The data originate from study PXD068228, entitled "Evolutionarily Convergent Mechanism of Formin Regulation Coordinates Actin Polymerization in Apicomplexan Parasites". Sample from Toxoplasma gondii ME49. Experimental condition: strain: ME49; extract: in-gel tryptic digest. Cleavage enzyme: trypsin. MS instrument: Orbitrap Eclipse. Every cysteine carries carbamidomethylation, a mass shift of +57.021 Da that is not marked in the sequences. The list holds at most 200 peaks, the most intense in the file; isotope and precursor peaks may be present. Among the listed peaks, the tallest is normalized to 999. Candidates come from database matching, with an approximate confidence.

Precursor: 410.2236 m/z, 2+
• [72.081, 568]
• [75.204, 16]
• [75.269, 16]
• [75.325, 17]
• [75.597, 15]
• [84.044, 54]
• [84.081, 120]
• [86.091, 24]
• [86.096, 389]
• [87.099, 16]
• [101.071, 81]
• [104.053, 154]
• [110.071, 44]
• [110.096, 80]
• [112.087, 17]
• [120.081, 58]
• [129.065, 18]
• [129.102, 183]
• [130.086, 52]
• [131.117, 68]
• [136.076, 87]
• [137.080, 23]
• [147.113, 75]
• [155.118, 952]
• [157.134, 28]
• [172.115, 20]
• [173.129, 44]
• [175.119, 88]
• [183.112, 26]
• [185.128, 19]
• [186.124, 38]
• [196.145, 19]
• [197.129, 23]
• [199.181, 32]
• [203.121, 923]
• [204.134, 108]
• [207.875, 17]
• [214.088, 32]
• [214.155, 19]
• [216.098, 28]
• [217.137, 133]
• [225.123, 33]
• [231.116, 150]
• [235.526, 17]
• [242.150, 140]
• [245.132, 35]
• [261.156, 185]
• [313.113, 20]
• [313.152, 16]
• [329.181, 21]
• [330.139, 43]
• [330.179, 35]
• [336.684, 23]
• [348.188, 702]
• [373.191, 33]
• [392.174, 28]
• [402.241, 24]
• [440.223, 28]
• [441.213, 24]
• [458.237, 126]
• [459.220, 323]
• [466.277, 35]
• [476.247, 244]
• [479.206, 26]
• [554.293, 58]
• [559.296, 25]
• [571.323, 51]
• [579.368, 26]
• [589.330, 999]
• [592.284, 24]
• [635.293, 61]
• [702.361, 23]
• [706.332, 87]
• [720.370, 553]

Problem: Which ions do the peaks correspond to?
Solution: 147.113: y1; 204.134: y2; 261.156: y3; 348.188: y4; 476.247: y5; 589.330: y6; 720.370: y7; 231.116: b2; 559.296: b5; 129.102: y1-H2O; 130.086: y1-NH3; 186.124: y2-H2O; 330.179: y4-H2O; 458.237: y5-H2O; 459.220: y5-NH3; 571.323: y6-H2O; 702.361: y7-H2O; 203.121: a2; 216.098: internal QS; 217.137: internal ML-CO; 245.132: internal ML; 329.181: internal LQS; 330.139: internal QSGG; 373.191: internal MLQ; 72.081: V immonium; 84.044: Q-NH3 immonium; 84.081: K-NH3 immonium; 86.096: L/I immonium; 101.071: Q immonium; 104.053: M immonium; 87.099: L/I immonium+i

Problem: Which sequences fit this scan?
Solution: {"VMLQSGGK": 0.99}
Likely co-fragmented peptide: IAGVSGCR [z=2] - 175.119: y1; 185.128: b2; 242.150: b3; 392.174: y3; 479.206: y4; 635.293: y6; 706.332: y7